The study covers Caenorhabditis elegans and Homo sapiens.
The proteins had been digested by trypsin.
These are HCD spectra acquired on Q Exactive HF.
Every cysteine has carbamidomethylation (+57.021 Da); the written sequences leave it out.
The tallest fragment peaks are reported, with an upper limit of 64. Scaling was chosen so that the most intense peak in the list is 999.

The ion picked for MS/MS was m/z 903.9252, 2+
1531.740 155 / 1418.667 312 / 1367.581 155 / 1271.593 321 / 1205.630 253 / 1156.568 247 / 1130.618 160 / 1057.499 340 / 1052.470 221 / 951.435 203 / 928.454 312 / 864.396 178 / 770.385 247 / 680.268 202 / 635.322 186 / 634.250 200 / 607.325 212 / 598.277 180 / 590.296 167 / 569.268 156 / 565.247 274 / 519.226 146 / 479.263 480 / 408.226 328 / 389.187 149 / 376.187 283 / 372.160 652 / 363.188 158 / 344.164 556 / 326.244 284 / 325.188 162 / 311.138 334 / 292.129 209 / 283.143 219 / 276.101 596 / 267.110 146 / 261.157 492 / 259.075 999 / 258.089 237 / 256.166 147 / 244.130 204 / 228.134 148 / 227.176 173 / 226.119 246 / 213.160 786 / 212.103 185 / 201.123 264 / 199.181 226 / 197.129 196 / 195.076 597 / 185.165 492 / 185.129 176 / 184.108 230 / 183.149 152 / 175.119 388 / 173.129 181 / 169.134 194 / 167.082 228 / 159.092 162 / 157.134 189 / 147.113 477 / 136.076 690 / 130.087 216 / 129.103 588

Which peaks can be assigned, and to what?
y1 +K = 147.113, y2 +N = 261.157, y3 +F = 408.226, y4 +A = 479.263, y5 +Q = 607.325, y6 +Y = 770.385, y8 +SA = 928.454, y9 +E = 1057.499, y10 +V = 1156.568, y11 +D = 1271.593, y12 +F = 1418.667, y13 +I = 1531.740, b2 +QM[+15.9949] = 276.101, b3 +I = 389.187, y1-H2O = 129.103, y1-NH3 = 130.087, y2-NH3 = 244.130, y5-NH3 = 590.296, b2-CH4SO = 212.103, b2-H2O = 258.089, b2-NH3 = 259.075, b3-CH4SO = 325.188, b3-NH3 = 372.160, b4-NH3 = 519.226, b5-NH3 = 634.250, int(YQ) = 292.129, int(IFD) = 376.187, Imm-Y = 136.076

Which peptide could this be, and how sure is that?
QM[+15.9949]IFDVESAYQAFNK
Probability: 99%
Next best: none
Looks chimeric with: VLLLDEATSALDSDSEK [z=2] - b2 = 213.160, b3 = 326.244, y3 = 363.188, y5 = 565.247, y8 = 864.396, y9 = 951.435, y13 = 1367.581